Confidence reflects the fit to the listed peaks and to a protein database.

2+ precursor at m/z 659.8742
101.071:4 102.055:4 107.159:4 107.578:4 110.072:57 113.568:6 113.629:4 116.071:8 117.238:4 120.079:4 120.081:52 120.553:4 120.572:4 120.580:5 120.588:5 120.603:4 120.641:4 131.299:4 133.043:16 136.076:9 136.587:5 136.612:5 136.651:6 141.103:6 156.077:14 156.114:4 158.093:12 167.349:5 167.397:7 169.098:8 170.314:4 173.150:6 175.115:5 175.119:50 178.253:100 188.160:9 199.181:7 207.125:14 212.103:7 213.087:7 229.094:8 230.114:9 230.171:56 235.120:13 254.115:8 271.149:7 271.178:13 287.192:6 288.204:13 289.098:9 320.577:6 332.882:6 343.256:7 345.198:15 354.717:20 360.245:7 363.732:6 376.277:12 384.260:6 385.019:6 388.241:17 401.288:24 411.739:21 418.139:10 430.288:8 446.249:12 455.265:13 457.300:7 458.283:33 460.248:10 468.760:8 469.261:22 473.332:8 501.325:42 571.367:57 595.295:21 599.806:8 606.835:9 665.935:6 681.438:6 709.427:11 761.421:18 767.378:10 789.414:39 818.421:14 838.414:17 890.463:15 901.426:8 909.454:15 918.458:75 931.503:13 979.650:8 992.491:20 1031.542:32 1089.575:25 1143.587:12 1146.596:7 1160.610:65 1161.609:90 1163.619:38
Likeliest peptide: (tmt)-GTLC(cam)QELLR
Probability: 0.99
Other candidates: none in contention
Mods: a TMT 6/10/11-plex tag on the N-terminus and carbamidomethylation on C4; Precursor mass error: +4.6 ppm; Explained intensity: 32%; Cleavages seen: 7 of 8; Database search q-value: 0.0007; Protein match: Guanylate kinase (gmk, Q24TX4); Position in protein: 20-28; Order not fixed by the main ion series: C4-Q5
Explained peaks: Q immonium (101.071), E immonium (102.055), C(cam) immonium (133.043), y1-NH3 (158.093), y1 (175.119), cleaved tag (230.171), y2-NH3 (271.178), b1 (287.192), y2 (288.204), a2 (360.245), y3-NH3 (384.260), b2 (388.241), y3 (401.288), int C(cam)QE (418.139), a3 (473.332), b3 (501.325), a5 (761.421), b5 (789.414), y6 (818.421), a6 (890.463), b6-NH3 (901.426), b6 (918.458), y7 (931.503), b7 (1031.542)

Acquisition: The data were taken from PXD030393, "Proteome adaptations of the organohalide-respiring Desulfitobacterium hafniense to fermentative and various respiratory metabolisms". Derived from Desulfitobacterium hafniense DCB-2. Recorded for this sample: strain: DCB-2; material: cells; extract: OFF-Gel peptide fraction; fraction: 04. Proteolytic enzyme: trypsin. Mass spectrometer: Orbitrap Fusion Lumos. Fragmentation method: HCD.